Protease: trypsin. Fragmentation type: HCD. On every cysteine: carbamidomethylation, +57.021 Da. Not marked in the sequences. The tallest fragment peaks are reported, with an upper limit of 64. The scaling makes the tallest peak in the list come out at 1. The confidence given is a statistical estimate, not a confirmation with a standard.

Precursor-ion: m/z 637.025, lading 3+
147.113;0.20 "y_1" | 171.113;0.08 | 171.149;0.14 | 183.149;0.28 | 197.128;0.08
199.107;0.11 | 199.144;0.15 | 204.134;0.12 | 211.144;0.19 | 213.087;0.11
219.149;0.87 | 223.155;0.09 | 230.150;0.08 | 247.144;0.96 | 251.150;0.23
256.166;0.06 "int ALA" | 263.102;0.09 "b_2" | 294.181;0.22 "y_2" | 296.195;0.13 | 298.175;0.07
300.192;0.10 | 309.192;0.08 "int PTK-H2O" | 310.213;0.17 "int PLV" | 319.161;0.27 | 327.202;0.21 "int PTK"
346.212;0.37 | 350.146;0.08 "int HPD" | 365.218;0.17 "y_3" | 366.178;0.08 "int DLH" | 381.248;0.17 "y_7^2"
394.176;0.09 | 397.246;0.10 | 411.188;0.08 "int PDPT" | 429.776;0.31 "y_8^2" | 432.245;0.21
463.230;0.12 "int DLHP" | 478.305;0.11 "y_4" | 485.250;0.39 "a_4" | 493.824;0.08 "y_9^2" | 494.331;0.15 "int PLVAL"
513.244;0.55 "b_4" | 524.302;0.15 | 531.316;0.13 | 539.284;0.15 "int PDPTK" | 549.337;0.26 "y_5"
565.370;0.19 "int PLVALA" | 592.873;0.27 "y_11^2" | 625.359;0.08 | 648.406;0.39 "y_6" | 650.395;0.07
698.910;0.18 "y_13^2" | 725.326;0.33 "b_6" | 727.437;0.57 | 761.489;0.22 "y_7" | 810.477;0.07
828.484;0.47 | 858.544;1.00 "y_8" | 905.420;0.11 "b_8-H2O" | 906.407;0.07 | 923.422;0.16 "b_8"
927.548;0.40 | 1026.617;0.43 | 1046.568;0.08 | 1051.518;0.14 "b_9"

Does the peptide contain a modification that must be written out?
None to report.

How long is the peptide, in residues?
Residues: 17.

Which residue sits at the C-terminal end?
Residue: lysine (K).

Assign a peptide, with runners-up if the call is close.
FDLHPDPTKPLVALAFK
Confidence: 99%

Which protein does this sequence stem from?
Elongation factor G 2 (fusA2, Q6MP77, Bdellovibrio bacteriovorus), residues 301 to 317.